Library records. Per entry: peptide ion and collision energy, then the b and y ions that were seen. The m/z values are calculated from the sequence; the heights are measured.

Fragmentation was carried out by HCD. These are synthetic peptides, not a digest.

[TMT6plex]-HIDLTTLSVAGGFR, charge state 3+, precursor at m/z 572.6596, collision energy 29
175.119 70 y1
184.118 10 b1(2+)
298.174 330 b3(2+)
354.716 250 b4(2+)
367.229 100 b1
379.209 60 y3
405.240 160 b5(2+)
436.230 460 y4
455.763 130 b6(2+)
480.313 110 b2
507.267 739 y5
512.305 20 b7(2+)
555.821 80 b8(2+)
595.340 330 b3
606.336 360 y6
693.368 999 y7
708.424 220 b4
806.452 310 y8
809.472 180 b5
907.500 190 y9
910.520 170 b6
1008.547 70 y10
1023.604 40 b7
1110.636 30 b8

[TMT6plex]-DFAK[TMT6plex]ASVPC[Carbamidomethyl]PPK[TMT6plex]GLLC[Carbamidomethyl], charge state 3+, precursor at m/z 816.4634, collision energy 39
179.048 160 y1
292.133 60 y2
345.197 410 b1
458.778 10 y6(2+)
460.784 220 b4(2+)
492.266 150 b2
496.302 350 b5(2+)
507.304 170 y7(2+)
539.818 999 b6(2+)
563.303 140 b3
589.353 330 b7(2+)
637.879 30 b8(2+)
717.894 80 b9(2+)
819.496 50 y5
916.549 160 y6
920.561 100 b4
991.598 80 b5
993.576 40 b12(2+)
1013.602 340 y7
1078.630 100 b6
1173.632 20 y8
1177.698 50 b7
1270.685 60 y9

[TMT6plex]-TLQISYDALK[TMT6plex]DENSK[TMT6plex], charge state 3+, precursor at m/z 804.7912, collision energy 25
331.218 143 b1
444.302 143 b2
572.361 143 b3
577.351 71 y3
589.843 71 y6(2+)
681.903 999 y8(2+)
685.445 143 b4
706.393 214 y4
739.417 71 y9(2+)
796.477 143 b10(2+)
821.420 143 y5
853.990 357 b11(2+)
864.464 214 y11(2+)
918.511 143 b12(2+)
921.006 143 y12(2+)
985.036 71 y13(2+)
1041.578 71 y14(2+)
1050.567 214 b7

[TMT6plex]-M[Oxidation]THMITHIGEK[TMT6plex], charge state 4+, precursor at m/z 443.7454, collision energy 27
253.163 10 y2(2+)
308.160 130 b3(2+)
338.216 140 y4(2+)
366.519 160 b7(3+)
373.680 100 b4(2+)
376.276 240 y1
386.557 10 y8(3+)
404.214 40 b8(3+)
406.745 70 y5(2+)
430.222 100 b5(2+)
432.243 50 y9(3+)
457.269 90 y6(2+)
466.235 50 b10(3+)
478.253 30 b2
480.746 140 b6(2+)
505.318 200 y2
513.811 120 y7(2+)
549.275 350 b7(2+)
562.340 999 y3
579.331 150 y8(2+)
615.312 30 b3
675.424 70 y4
746.353 10 b4
859.437 30 b5
960.484 50 b6

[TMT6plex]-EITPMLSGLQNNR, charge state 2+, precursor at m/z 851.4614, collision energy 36
175.119 280 y1
289.162 60 y2
359.213 999 b1
403.205 40 y3
472.297 519 b2
531.263 60 y4
573.345 559 b3
644.347 40 y5
701.369 100 y6
788.401 160 y7
801.438 250 b5
901.485 120 y8
914.522 110 b6
1001.554 80 b7
1032.526 40 y9
1058.575 170 b8
1129.578 759 y10
1171.659 60 b9
1230.626 230 y11
1343.710 310 y12
1527.804 90 b12

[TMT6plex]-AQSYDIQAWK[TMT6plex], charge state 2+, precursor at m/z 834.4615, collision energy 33
301.207 340 b1
376.276 599 y1
429.266 290 b2
516.298 230 b3
562.355 490 y2
633.392 390 y3
679.361 120 b4
761.451 300 y4
794.388 999 b5
874.535 460 y5
907.472 350 b6
989.562 160 y6
1035.531 380 b7
1106.568 400 b8
1152.625 140 y7
1239.657 170 y8
1292.647 140 b9
1367.716 100 y9

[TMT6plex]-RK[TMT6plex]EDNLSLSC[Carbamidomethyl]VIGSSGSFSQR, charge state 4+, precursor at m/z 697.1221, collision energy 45
175.119 729 y1
303.178 80 y2
329.871 220 b4(3+)
367.885 120 b5(3+)
390.210 190 y3
405.580 70 b6(3+)
434.591 210 b7(3+)
436.790 160 b3(2+)
472.285 80 b8(3+)
494.303 999 b4(2+)
501.296 70 b9(3+)
551.324 420 b5(2+)
607.867 220 b6(2+)
624.310 100 y5
644.364 50 b13(3+)
651.383 819 b7(2+)
681.331 280 y6
707.925 330 b8(2+)
751.441 350 b9(2+)
768.363 300 y7
831.456 120 b10(2+)
855.396 150 y8
912.417 769 y9
1025.501 220 y10
1101.642 40 b5

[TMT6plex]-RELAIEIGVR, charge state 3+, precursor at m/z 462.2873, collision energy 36
175.119 709 y1
193.639 170 b1(2+)
222.650 20 y4(2+)
258.161 330 b2(2+)
274.187 40 y2
314.703 130 b3(2+)
331.209 440 y3
343.713 10 y6(2+)
350.221 290 b4(2+)
386.271 30 b1
406.763 220 b5(2+)
444.293 689 y4
471.285 999 b6(2+)
500.295 20 y9(2+)
515.314 40 b2
527.827 170 b7(2+)
556.337 759 b8(2+)
573.336 779 y5
605.871 130 b9(2+)
628.398 60 b3
686.420 320 y6
699.435 180 b4
757.457 210 y7
812.519 60 b5
870.541 140 y8
941.562 230 b6
999.583 70 y9
1054.646 20 b7
1111.667 140 b8

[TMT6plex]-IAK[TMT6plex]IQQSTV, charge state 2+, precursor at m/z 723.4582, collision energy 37
118.086 20 y1
219.134 140 y2
306.166 20 y3
343.254 619 b1
414.291 290 b2
434.225 30 y4
442.820 460 b4(2+)
506.850 999 b5(2+)
562.283 20 y5
570.879 899 b6(2+)
614.395 679 b7(2+)
664.919 280 b8(2+)
771.549 150 b3
884.633 70 b4
1012.692 80 b5
1032.625 60 y7
1103.662 170 y8
1140.750 20 b6

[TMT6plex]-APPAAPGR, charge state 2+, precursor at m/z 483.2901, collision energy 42
175.119 609 y1
284.664 210 y6(2+)
301.207 799 b1
329.193 260 y3
333.190 100 y7(2+)
398.260 110 b2
400.230 110 y4
471.267 120 y5
566.350 230 b4
568.320 270 y6
637.387 160 b5
665.373 999 y7

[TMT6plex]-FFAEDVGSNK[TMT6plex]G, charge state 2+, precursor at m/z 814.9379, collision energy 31
377.239 649 b1
433.297 130 y2
524.307 420 b2
547.340 110 y3
595.344 290 b3
626.822 40 y10(2+)
634.372 150 y4
691.394 549 y5
724.387 310 b4
777.422 410 b10(2+)
790.462 929 y6
839.414 999 b5
905.489 270 y7
938.482 230 b6
995.504 90 b7
1034.532 230 y8
1082.536 50 b8
1105.569 250 y9
1196.578 50 b9
1252.637 320 y10

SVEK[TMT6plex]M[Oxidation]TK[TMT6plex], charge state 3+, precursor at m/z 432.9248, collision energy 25
187.108 529 b2
312.683 80 y3(2+)
316.150 100 b3
337.208 180 b4(2+)
376.276 440 y1
410.725 40 b5(2+)
461.249 10 b6(2+)
477.323 549 y2
491.312 609 y4(2+)
555.833 999 y5(2+)
624.359 270 y3
673.408 140 b4

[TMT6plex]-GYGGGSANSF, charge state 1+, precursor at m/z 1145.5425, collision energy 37
166.086 20 y1
253.118 30 y2
287.192 839 b1
450.255 709 b2
507.276 539 b3
564.298 509 b4
621.319 639 b5
708.351 999 b6
779.389 360 b7
893.431 659 b8
980.464 110 b9

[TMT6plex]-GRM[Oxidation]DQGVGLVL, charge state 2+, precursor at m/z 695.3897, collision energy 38
132.102 77 y1
231.170 403 y2
401.276 58 y4
417.210 77 b5(2+)
443.293 58 b2
445.721 96 b6(2+)
495.255 115 b7(2+)
523.766 941 b8(2+)
580.308 999 b9(2+)
629.842 288 b10(2+)
685.424 58 y7
705.355 115 b4
890.435 38 b6
989.504 19 b7
1046.525 115 b8
1159.609 96 b9